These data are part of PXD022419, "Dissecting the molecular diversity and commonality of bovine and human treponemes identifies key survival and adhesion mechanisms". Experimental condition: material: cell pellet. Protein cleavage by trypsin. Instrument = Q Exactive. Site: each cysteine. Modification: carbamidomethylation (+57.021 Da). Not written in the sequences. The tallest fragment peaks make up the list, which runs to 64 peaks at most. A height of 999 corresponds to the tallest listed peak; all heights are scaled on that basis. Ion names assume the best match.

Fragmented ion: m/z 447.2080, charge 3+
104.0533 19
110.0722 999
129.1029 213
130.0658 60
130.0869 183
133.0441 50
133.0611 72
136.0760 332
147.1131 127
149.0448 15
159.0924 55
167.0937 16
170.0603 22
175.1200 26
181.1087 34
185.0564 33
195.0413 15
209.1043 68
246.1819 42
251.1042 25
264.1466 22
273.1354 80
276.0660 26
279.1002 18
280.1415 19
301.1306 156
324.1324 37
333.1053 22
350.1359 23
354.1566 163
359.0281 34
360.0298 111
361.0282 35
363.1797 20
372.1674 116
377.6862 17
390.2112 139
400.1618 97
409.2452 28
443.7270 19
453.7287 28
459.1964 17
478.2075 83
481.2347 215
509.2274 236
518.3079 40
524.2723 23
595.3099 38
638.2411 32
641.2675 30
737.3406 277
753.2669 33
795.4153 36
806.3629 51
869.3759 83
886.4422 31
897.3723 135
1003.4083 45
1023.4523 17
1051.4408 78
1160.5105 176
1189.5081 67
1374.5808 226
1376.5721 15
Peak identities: 175.12: y1, 390.21: y4, 518.31: y5, 795.42: y7, 453.73: y8-H2O++, 136.08: immonium Y, 159.09: immonium W
Possible identities:
* DNWENYKGGTR, 0.90
Modified residues: none; Calculated monoisotopic mass: 1338.5953 Da; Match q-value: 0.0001; Measured neutral mass: 1338.602 Da
Probably mixed in: HYAHIDCPGHADYVK [z=4] - 147.11: y1, 246.18: y2, 301.13: b2, 372.17: b3, 409.25: y3, 509.23: b4, 524.27: y4, 595.31: y5, 737.34: b6, 886.44: y8, 897.37: b7, 1051.44: b9